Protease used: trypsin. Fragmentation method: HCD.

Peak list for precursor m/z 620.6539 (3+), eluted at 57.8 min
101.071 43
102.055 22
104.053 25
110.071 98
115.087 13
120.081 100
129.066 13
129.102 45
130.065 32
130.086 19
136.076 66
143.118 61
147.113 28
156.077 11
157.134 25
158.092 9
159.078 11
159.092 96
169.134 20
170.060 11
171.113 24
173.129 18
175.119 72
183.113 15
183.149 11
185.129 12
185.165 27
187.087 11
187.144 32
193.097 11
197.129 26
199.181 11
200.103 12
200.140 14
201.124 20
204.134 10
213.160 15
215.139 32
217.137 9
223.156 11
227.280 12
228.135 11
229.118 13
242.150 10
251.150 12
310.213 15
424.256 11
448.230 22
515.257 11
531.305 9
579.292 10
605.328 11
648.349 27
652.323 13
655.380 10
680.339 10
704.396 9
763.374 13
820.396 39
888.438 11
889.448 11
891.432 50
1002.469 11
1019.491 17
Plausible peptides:
1. ITLAQQWQAGDSIWSR (prob. 99%)
Chemical formula: C83H126N24O25
Calculated mass: 1858.9326 Da
Precursor mass error: +3.9 ppm
Bonds covered: 9 of 15
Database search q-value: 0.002
Neutral mass: 1858.940 Da
Residues whose order the peaks leave open: I1-T2, L3-Q6, S12-I13, W14-S15
Ion assignments:
101.071 43 imm. Q
102.055 22 ?
104.053 25 ?
110.071 98 ?
115.087 13 ?
120.081 100 ?
129.066 13 ?
129.102 45 ?
130.065 32 ?
130.086 19 ?
136.076 66 ?
143.118 61 ?
147.113 28 ?
156.077 11 ?
157.134 25 ?
158.092 9 y1-NH3
159.078 11 ?
159.092 96 imm. W
169.134 20 ?
170.060 11 ?
171.113 24 ?
173.129 18 ?
175.119 72 y1
183.113 15 ?
183.149 11 ?
185.129 12 ?
185.165 27 ?
187.087 11 ?
187.144 32 a2
193.097 11 ?
197.129 26 b2-H2O
199.181 11 ?
200.103 12 ?
200.140 14 ?
201.124 20 ?
204.134 10 ?
213.160 15 ?
215.139 32 b2
217.137 9 ?
223.156 11 ?
227.280 12 ?
228.135 11 ?
229.118 13 ?
242.150 10 ?
251.150 12 ?
310.213 15 b3-H2O
424.256 11 ?
448.230 22 y3
515.257 11 ?
531.305 9 ?
579.292 10 ?
605.328 11 ?
648.349 27 y5
652.323 13 ?
655.380 10 b6
680.339 10 ?
704.396 9 ?
763.374 13 y6
820.396 39 y7
888.438 11 ?
889.448 11 ?
891.432 50 y8
1002.469 11 y9-NH3
1019.491 17 y9